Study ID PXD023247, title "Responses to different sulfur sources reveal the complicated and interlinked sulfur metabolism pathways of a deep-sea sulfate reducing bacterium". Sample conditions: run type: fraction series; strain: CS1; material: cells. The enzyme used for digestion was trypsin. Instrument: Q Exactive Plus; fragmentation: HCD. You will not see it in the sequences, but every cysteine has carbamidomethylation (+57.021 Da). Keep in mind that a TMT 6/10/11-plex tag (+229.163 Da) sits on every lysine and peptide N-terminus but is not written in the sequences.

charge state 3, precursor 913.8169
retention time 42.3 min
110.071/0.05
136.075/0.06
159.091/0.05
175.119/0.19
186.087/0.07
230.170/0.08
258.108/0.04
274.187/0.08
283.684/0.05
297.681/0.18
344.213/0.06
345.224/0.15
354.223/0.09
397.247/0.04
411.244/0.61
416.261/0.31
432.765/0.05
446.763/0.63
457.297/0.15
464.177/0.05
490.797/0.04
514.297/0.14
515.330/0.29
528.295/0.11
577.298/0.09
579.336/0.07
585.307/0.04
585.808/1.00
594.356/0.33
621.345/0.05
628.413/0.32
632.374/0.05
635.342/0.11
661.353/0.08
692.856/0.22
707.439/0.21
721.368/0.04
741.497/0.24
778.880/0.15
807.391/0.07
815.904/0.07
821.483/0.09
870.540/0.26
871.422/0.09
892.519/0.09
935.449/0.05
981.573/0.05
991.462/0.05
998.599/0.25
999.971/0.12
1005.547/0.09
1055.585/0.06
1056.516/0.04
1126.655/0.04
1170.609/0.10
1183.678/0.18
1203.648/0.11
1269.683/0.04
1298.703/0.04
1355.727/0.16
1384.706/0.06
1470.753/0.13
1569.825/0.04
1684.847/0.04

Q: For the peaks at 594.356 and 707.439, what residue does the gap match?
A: Observed difference: 113.083. Matching residue: leucine or isoleucine (L/I). Residue mass: 113.084.

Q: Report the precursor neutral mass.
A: The calculation (m/z − 1.00728) × 3 returns 2738.429 Da.

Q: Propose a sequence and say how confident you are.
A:
1. NIHINAYDVDGDGQQEIIVAAVR [0.99]

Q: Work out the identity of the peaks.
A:
| m/z | ion |
|---|---|
| 110.071 | immonium H |
| 136.075 | immonium Y |
| 175.119 | y1 |
| 186.087 | int. NA |
| 230.170 | intact tag |
| 258.108 | int. QE |
| 274.187 | y2 |
| 297.681 | b3++ |
| 344.213 | b1 |
| 345.224 | y3 |
| 354.223 | b4++ |
| 411.244 | b5++ |
| 416.261 | y4 |
| 446.763 | b6++ |
| 457.297 | b2 |
| 464.177 | int. NAYD |
| 490.797 | y9-H2O++ |
| 515.330 | y5 |
| 528.295 | b7++ |
| 577.298 | b8-NH3++ |
| 585.808 | b8++ |
| 594.356 | b3 |
| 628.413 | y6 |
| 635.342 | b9++ |
| 692.856 | b10++ |
| 707.439 | b4 |
| 721.368 | b11++ |
| 741.497 | y7 |
| 778.880 | b12++ |
| 807.391 | b13++ |
| 821.483 | b5 |
| 870.540 | y8 |
| 871.422 | b14++ |
| 892.519 | b6 |
| 935.449 | b15++ |
| 981.573 | y9-NH3 |
| 991.462 | b16-NH3++ |
| 998.599 | y9 |
| 999.971 | b16++ |
| 1055.585 | b7 |
| 1056.516 | b17++ |
| 1126.655 | y10 |
| 1170.609 | b8 |
| 1183.678 | y11 |
| 1269.683 | b9 |
| 1298.703 | y12 |
| 1355.727 | y13 |
| 1384.706 | b10 |
| 1470.753 | y14 |
| 1569.825 | y15 |
| 1684.847 | y16 |

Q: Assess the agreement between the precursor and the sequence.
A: The computed m/z is 913.8136; the error is therefore +3.6 ppm.

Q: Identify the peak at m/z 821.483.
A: The ion at m/z 821.483 is b5, corresponding to the first 5 residues (NIHIN), charge 1+.